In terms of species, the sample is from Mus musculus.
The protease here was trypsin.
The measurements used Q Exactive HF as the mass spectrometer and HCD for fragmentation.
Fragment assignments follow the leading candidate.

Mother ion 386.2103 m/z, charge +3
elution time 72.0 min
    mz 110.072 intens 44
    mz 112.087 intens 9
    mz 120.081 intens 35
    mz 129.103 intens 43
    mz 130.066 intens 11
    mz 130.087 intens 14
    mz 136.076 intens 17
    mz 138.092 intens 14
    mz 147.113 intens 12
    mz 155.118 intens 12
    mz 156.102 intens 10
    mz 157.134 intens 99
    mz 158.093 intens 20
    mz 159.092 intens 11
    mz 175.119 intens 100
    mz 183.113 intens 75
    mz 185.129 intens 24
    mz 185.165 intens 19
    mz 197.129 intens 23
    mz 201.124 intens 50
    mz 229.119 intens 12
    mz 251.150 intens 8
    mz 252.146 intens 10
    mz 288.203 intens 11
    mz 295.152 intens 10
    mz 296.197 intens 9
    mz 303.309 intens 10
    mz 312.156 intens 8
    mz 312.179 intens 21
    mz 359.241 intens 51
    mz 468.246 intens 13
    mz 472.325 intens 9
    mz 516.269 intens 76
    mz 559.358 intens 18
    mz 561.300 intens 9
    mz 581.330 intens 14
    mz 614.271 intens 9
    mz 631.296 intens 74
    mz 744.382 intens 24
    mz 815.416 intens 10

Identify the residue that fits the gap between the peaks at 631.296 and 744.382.
Taking the difference yields 113.086, in agreement with leucine or isoleucine (L/I), residue mass 113.084.

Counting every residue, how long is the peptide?
10 residues long.

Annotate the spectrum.
175.119 (y1 +R), 312.179 (y2 +H), 516.269 (y4 +GF), 631.296 (y5 +D), 744.382 (y6 +L), 815.416 (y7 +A), 229.119 (b2 +EV), 158.093 (y1-17), 295.152 (y2-17), 614.271 (y5-17), 201.124 (a2), 157.134 (internal LA-28), 185.129 (internal LA), 110.072 (imm(H)), 112.087 (imm(R-17)), 120.081 (imm(F))

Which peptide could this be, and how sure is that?
1) EVLALDGFHR - confident

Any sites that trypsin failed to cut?
No site was missed.